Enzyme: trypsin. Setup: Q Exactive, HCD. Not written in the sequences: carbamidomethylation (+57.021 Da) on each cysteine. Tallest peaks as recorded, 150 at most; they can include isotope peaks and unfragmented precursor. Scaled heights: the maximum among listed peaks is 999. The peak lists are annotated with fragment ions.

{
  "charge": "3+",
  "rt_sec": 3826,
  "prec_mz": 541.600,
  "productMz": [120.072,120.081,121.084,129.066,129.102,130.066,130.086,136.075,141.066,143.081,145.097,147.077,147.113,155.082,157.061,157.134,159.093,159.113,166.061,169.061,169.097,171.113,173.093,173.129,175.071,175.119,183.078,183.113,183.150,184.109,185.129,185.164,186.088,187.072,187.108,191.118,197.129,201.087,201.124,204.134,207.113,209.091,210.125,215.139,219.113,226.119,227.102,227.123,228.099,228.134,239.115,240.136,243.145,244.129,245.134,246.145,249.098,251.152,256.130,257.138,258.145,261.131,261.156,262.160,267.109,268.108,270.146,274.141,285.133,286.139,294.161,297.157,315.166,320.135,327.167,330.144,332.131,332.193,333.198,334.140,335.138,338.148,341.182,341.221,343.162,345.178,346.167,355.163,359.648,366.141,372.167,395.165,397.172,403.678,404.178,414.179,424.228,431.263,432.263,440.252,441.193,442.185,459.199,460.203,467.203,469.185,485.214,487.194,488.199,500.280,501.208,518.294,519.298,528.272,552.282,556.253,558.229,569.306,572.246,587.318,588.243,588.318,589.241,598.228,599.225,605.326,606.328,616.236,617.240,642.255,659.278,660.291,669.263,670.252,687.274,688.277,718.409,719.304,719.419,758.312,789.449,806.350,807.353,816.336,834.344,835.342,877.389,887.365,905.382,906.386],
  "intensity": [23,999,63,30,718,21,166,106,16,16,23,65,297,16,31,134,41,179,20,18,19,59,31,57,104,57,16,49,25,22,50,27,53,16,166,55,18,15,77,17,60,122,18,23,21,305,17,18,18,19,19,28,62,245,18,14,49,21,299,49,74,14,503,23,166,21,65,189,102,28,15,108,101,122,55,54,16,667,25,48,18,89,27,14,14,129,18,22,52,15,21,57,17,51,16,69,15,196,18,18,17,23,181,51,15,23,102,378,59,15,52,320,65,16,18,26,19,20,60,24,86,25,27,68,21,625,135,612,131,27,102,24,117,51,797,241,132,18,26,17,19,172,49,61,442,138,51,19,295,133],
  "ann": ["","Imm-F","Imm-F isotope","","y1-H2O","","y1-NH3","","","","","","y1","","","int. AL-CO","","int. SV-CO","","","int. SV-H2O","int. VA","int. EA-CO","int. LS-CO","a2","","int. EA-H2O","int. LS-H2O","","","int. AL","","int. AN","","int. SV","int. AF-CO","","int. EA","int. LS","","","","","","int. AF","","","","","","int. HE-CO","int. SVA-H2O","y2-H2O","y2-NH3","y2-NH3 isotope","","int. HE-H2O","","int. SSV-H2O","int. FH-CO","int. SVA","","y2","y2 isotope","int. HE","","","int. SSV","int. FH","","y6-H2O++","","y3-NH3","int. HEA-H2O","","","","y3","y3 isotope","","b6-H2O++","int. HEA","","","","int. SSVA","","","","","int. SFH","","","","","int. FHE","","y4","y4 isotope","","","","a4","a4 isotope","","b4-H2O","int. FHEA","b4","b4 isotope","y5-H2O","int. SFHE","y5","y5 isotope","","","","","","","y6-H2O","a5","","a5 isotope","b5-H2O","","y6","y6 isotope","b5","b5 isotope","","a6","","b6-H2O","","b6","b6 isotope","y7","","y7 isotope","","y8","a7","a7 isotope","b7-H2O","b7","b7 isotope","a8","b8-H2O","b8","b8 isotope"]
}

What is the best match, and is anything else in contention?
DSFHEAFALSSVANK (confidence 99%)

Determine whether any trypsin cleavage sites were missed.
No site was missed.